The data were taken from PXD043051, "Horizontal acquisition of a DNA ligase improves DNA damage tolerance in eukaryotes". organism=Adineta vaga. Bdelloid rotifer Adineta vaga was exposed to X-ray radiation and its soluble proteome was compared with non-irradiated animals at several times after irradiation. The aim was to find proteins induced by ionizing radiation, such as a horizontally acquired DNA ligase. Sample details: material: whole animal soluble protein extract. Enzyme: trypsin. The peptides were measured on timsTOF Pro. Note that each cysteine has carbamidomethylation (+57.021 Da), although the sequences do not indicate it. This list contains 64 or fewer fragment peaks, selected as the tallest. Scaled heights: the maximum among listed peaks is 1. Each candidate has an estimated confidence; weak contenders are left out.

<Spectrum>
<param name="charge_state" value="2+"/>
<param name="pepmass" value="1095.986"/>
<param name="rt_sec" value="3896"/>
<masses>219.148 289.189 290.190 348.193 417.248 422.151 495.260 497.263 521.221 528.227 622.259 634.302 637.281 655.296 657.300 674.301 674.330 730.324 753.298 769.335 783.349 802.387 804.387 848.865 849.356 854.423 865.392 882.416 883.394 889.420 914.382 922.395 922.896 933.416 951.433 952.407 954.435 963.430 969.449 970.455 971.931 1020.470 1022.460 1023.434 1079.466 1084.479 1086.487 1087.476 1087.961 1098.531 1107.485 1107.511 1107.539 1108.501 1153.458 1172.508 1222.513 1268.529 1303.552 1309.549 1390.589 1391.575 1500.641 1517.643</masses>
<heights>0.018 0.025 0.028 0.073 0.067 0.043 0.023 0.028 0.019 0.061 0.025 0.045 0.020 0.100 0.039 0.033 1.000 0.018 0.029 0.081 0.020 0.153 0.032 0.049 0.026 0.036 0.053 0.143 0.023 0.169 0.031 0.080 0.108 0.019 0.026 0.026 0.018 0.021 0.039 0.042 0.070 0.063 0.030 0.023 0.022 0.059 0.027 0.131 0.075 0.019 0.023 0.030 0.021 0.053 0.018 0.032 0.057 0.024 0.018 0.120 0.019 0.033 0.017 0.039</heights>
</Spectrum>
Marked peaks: 289.189 -> y3 +AAK, 417.248 -> y4 +Q, 674.330 -> y6 +PC, 802.387 -> y7 +Q, 889.420 -> y8 +S, 1107.485 -> y10 +AM(+15.99), 1222.513 -> y11 +D, 1309.549 -> y12 +S, 848.865 -> y15++ +CNL, 922.395 -> y16++ +F, 971.931 -> y17++ +V, 348.193 -> b3 +TFV, 495.260 -> b4 +F, 655.296 -> b5 +C, 769.335 -> b6 +N, 882.416 -> b7 +L, 969.449 -> b8 +S, 1084.479 -> b9 +D, 1517.643 -> b13, 657.300 -> y6-NH3, 963.430 -> y17-NH3++, 637.281 -> b5-H2O, 865.392 -> b7-NH3, 951.433 -> b8-H2O, 952.407 -> b8-NH3, 1500.641 -> b13-NH3, 854.423 -> a7, 1087.476 -> p-NH3++, 422.151 -> internal FCN, 521.221 -> internal VFCN, 528.227 -> internal PCQAA, 922.896 -> y16++ isotope, 970.455 -> b8 isotope
Putative IDs:
* TFVFCNLSDAM(+15.99)SQPCQAAK (almost certain, 99%)
Modifications: oxidation on M11 | Share of listed intensity explained: 77% | Observed mass: 2189.957 Da